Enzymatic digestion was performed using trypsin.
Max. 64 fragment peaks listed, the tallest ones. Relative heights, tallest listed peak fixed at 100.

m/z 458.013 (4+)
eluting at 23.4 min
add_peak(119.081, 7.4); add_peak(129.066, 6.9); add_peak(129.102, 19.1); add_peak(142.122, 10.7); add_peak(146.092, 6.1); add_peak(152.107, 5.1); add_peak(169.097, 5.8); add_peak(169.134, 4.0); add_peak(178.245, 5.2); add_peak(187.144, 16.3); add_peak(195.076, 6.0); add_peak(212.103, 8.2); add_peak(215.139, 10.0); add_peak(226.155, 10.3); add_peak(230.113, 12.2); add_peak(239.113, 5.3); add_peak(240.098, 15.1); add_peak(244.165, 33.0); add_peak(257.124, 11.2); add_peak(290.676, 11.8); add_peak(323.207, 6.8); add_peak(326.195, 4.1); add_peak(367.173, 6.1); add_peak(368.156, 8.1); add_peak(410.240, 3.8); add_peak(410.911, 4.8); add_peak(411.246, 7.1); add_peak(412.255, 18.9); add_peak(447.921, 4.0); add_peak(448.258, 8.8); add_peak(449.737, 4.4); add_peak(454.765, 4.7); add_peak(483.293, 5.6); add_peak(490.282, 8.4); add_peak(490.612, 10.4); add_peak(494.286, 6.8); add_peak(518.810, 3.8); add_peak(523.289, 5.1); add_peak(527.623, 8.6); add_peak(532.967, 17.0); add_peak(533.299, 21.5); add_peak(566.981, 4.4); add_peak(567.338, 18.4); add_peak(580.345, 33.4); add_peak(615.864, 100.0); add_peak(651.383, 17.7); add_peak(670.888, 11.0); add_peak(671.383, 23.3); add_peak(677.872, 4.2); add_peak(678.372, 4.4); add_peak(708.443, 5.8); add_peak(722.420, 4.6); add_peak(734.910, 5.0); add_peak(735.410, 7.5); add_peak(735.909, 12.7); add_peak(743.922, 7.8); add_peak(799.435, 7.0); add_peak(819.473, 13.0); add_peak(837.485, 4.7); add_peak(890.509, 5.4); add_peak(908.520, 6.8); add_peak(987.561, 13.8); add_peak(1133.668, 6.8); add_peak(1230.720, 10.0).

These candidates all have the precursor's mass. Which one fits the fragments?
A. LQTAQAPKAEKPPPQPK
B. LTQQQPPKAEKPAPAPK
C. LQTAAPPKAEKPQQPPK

Option B: LTQQQPPKAEKPAPAPK. How many b and y ions match? 2 for A, 17 for B and 2 for C.

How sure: near certain
Assignments: {"129.10": "y1-H2O", "169.10": "internal PA", "187.14": "a2", "212.10": "internal TQ-H2O", "215.14": "b2", "226.16": "y2-H2O", "230.11": "internal TQ", "244.17": "y2", "257.12": "internal QQ", "290.68": "y6^2", "323.21": "internal PPK", "410.24": "y8-H2O^2", "410.91": "y12^3", "411.25": "y12^3+i", "412.26": "y4", "454.77": "y9^2", "483.29": "y5", "518.81": "y10^2", "523.29": "internal PPKAE", "567.34": "y11^2", "580.35": "y6", "615.86": "y12^2", "651.38": "internal PPKAEK", "670.89": "y13-H2O^2", "671.38": "y13-NH3^2", "708.44": "y7", "734.91": "y14-H2O^2", "735.41": "y14-NH3^2", "735.91": "y14-NH3^2+i", "743.92": "y14^2", "799.44": "y15-NH3^2", "819.47": "y8-H2O", "837.49": "y8", "890.51": "y9-H2O", "908.52": "y9", "1133.67": "y11", "1230.72": "y12"}